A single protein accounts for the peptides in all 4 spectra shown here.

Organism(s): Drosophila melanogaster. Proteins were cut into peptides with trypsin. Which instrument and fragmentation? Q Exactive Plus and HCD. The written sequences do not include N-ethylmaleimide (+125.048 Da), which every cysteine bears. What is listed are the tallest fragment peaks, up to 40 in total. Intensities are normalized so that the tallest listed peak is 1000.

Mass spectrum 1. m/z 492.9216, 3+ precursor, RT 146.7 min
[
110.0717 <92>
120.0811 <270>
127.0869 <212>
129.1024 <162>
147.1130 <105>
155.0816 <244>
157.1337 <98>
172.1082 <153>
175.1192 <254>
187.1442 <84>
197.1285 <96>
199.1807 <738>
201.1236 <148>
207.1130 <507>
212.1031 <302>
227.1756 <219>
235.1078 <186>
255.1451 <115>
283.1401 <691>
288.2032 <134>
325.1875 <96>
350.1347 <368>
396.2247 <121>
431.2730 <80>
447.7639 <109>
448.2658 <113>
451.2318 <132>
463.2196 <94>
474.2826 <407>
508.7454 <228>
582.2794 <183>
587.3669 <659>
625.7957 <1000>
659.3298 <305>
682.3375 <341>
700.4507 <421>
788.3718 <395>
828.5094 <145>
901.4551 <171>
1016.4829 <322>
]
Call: ILSFDIECAGRK
Chance of being right: 99%
Lower-ranked matches: none
Annotated peaks: 120.08 is imm F, 129.10 is y1-H2O, 147.11 is y1, 172.11 is y3-NH3²⁺, 199.18 is a2, 201.12 is internal LS, 207.11 is internal SF-CO, 227.18 is b2, 235.11 is internal SF, 350.13 is internal SFD, 431.27 is y4, 451.23 is y7²⁺, 463.22 is internal LSFD, 508.75 is y8²⁺, 582.28 is y9²⁺, 625.80 is y10²⁺, 659.33 is y5, 682.34 is y11²⁺, 788.37 is y6, 901.46 is y7, 1016.48 is y8

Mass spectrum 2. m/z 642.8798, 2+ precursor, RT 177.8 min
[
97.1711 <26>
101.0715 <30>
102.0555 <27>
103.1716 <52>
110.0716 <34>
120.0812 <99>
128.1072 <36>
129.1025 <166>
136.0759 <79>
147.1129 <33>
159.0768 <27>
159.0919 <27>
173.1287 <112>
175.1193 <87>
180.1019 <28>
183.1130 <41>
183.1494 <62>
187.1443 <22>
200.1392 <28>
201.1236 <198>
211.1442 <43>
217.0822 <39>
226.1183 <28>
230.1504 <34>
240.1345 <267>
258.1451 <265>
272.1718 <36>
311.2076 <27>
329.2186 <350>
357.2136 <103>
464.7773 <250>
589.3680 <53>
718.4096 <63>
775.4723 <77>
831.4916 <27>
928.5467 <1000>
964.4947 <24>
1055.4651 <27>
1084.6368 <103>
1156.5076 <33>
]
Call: VTGVPLESLLTR
Chance of being right: 99%
Lower-ranked matches: none
Annotated peaks: 102.06 is imm E, 159.08 is internal TG, 173.13 is a2, 175.12 is y1, 183.11 is b2-H2O, 183.15 is internal PL-CO, 201.12 is b2, 211.14 is internal PL, 217.08 is internal ES, 230.15 is a3, 240.13 is b3-H2O, 258.15 is b3, 329.22 is a4, 357.21 is b4, 464.78 is y8²⁺, 589.37 is y5, 718.41 is y6, 831.49 is y7, 928.55 is y8, 1084.64 is y10

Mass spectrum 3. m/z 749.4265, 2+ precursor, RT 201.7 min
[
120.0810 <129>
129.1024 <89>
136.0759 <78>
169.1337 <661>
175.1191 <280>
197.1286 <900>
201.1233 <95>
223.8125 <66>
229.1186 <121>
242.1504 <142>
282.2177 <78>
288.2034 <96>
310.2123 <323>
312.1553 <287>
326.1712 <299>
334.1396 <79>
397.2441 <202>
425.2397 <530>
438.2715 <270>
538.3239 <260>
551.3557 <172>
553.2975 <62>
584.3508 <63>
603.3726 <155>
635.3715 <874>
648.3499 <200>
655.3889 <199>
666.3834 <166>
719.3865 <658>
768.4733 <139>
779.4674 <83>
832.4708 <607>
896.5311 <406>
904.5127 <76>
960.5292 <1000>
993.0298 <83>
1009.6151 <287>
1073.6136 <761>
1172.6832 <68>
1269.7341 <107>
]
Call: IDPVIQIANM(+15.99)VIR
Chance of being right: 99%
Lower-ranked matches: none
Annotated peaks: 169.13 is internal PV-CO, 175.12 is y1, 197.13 is internal PV, 201.12 is a2, 229.12 is b2, 242.15 is internal IQ, 288.20 is y2, 310.21 is internal PVI, 312.16 is internal DPV, 326.17 is b3, 397.24 is a4, 425.24 is b4, 438.27 is internal PVIQ, 538.32 is b5, 551.36 is internal PVIQI, 584.35 is y5-CH4SO, 603.37 is y11-CH4SO²⁺, 635.37 is y11²⁺, 648.35 is y5, 655.39 is y6-CH4SO, 666.38 is b6, 719.39 is y6, 768.47 is y7-CH4SO, 779.47 is b7, 832.47 is y7, 896.53 is y8-CH4SO, 960.53 is y8, 1009.62 is y9-CH4SO, 1073.61 is y9, 1172.68 is y10, 1269.73 is y11

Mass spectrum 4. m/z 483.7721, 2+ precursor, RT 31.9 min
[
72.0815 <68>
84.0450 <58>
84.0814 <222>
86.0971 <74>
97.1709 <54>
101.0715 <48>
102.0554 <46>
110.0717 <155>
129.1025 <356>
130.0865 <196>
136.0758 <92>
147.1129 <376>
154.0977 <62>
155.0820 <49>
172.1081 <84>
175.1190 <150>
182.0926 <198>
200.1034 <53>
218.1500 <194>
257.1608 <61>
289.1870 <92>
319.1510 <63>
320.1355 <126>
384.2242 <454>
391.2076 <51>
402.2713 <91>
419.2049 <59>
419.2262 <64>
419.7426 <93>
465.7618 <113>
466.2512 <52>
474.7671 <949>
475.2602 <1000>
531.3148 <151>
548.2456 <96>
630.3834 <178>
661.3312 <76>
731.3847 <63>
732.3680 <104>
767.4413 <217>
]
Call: QAHVELAAK
Chance of being right: 99%
Lower-ranked matches: none
Annotated peaks: 72.08 is imm V, 84.05 is imm E-H2O, 84.08 is imm K-NH3, 86.10 is imm L/I, 101.07 is a1, 102.06 is imm E, 110.07 is imm H, 129.10 is y1-H2O, 130.09 is y1-NH3, 147.11 is y1, 172.11 is a2, 182.09 is b2-H2O, 200.10 is b2, 218.15 is y2, 289.19 is y3, 319.15 is b3-H2O, 320.14 is b3-NH3, 384.22 is y7²⁺, 402.27 is y4, 419.20 is b4-NH3, 419.74 is y8²⁺, 474.77 is parent-H2O²⁺, 475.26 is parent-NH3²⁺, 531.31 is y5, 548.25 is b5-NH3, 630.38 is y6, 661.33 is b6-NH3, 731.38 is b7-H2O, 732.37 is b7-NH3, 767.44 is y7

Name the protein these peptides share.
DNA polymerase delta catalytic subunit (PolD1, P54358).

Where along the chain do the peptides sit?
ILSFDIECAGRK (296-307), IDPVIQIANMVIR (315-327), VTGVPLESLLTR (522-533), QAHVELAAK (884-892).

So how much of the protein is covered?
In residues: 46 of 1092, or 4%.